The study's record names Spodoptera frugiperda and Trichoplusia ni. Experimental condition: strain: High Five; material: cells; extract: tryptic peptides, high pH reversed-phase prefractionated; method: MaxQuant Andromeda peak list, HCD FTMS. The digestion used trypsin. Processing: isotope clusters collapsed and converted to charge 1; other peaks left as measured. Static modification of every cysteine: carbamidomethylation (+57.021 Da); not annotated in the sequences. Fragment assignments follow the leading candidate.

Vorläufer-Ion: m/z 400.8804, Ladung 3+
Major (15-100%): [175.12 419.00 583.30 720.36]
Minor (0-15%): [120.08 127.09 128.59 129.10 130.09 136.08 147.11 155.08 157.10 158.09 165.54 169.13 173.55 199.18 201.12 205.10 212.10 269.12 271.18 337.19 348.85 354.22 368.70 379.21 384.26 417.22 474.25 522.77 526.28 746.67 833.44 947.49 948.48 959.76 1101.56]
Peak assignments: 175.12 is y1, 379.21 is y3, 526.28 is y4, 583.30 is y5, 720.36 is y6, 833.44 is y7, 417.22 is y7^2+, 947.49 is y8, 474.25 is y8^2+, 522.77 is y9^2+, 348.85 is y9^3+, 1101.56 is y10, 157.10 is b2, 158.09 is y1-17, 129.10 is a2, 127.09 is int GP-28, 155.08 is int GP, 205.10 is int GF, 212.10 is int PN, 269.12 is int GPN, 120.08 is imm F
Matches: {"VGPNLHGFFGR": "99%"}
Modified residues: none | Chemical formula: C56H81N17O13 | Calculated monoisotopic mass: 1199.6200 Da | Precursor mass error: -0.5 ppm | Share of listed intensity explained: 60% | Cleavages seen: 9 of 10 | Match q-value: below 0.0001 | From protein: Cytochrome c (LOC113492628, A0A7E5VCH5) | Position in protein: 33-43 | Species: Trichoplusia ni | Measured neutral mass: 1199.619 Da | Order not fixed by the main ion series: F9-G10